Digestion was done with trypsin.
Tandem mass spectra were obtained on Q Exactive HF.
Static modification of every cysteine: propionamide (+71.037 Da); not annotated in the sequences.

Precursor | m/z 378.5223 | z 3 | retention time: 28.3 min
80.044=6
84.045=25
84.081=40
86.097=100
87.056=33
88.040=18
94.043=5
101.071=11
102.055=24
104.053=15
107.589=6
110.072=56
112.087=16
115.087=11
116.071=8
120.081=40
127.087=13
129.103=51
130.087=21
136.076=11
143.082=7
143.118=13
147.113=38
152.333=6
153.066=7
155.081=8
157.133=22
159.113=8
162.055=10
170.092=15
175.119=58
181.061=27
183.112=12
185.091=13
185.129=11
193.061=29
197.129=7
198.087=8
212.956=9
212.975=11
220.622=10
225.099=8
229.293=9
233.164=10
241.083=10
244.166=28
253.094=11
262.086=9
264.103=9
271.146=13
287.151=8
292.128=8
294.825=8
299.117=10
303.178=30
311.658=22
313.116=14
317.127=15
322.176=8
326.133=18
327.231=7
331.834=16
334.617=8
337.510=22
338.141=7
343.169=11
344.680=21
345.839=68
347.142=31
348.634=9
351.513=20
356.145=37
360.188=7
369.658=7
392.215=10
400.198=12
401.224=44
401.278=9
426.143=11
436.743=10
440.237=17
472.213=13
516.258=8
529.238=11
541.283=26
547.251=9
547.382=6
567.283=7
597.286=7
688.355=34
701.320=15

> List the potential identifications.
NM(ox)ALFTHQR (99%)

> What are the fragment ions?
86.097 (Imm-L/I), 175.119 (y(1)), 110.072 (Imm-H), 401.224 (y(6)(2+)), 120.081 (Imm-F), 688.355 (y(5)), 87.056 (a(1)), 303.178 (y(2)), 541.283 (y(4)), 84.045 (Imm-Q-NH3), 344.680 (y(5)(2+)), 440.237 (y(3)), 112.087 (Imm-R-NH3), 104.053 (Imm-M), 271.146 (y(4)(2+)), 101.071 (Imm-Q), 220.622 (y(3)(2+)), 392.215 (y(6)-H2O(2+)), 436.743 (y(7)(2+)), 262.086 (b(2)), 198.087 (b(2)-CH4SO), 567.283 (parent(2+))

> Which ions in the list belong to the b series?
b2.